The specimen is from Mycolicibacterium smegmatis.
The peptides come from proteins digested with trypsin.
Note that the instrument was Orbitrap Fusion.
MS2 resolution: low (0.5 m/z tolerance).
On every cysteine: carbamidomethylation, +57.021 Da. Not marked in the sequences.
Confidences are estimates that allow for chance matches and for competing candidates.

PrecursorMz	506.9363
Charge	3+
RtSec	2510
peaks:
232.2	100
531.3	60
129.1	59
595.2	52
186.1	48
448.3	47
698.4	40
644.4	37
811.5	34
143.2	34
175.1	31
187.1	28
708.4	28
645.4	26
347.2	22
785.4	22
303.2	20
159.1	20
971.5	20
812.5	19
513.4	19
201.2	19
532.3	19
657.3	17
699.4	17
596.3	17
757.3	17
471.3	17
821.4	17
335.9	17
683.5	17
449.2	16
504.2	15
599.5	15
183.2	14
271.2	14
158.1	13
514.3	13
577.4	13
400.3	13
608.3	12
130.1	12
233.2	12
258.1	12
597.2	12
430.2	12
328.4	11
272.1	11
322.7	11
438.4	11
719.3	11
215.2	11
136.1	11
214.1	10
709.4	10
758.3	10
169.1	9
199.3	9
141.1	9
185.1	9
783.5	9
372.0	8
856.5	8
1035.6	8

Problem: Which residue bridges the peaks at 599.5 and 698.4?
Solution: The residue matching the gap of 98.9 is valine (V), residue mass 99.1.

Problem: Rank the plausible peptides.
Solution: GAGLGKDVLLM[+15.9949]TDGR
ID confidence: 99%
Alternatives: none in contention

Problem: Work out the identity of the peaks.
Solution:
y2 232.2
b2 129.1
y5 595.2
b3 186.1
y4 448.3
b8 698.4
b13(2+) 644.4
b9 811.5
y1 175.1
y6 708.4
y3 347.2
b9+i 812.5
b8+i 699.4
y5+i 596.3
y7 821.4
y4+i 449.2
b7 599.5
a4 271.2
a3 or y1-17 158.1
y4-18 430.2
y2-17 215.2
y2-18 214.1
y6+i 709.4
y9 1035.6